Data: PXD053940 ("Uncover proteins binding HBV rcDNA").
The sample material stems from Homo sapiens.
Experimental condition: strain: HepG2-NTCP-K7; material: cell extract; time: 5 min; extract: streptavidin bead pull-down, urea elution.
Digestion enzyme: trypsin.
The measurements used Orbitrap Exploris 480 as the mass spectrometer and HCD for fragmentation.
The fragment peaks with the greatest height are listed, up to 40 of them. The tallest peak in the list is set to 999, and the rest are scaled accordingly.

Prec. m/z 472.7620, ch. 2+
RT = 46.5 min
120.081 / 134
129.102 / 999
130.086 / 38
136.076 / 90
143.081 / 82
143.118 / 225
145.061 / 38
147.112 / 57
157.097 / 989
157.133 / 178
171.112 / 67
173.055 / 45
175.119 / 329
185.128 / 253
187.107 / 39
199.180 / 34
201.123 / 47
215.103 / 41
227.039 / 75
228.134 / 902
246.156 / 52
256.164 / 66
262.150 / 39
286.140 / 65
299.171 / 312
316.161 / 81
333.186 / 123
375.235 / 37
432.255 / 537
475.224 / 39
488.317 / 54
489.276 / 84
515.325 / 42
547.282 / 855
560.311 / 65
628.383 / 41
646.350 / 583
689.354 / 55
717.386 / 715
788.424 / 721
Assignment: [+43.0058]-LAAVDVSAR
Confidence: fairly high
Modifications: carbamylation on the N-terminus | Explained intensity: 84% | Cleavages seen: 8 of 8 | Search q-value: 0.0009 | Protein: Epiplakin (EPPK1, P58107) | Position in protein: 266-274 | Observed mass: 943.509 Da | Order not shown by the fragments: none
Fragment assignments: 129.102 a1 | 157.097 b1 | 228.134 b2 | 547.282 y5 | 788.424 y8 | 717.386 y7 | 646.350 y6 | 432.255 y4 | 175.119 y1 | 299.171 b3 | 143.118 internal-AV-CO | 333.186 y3 | 143.081 internal-AA | 316.161 y3-NH3 | 171.112 internal-AV | 286.140 internal-AVD | 246.156 y2 | 215.103 internal-VD | 187.107 internal-VS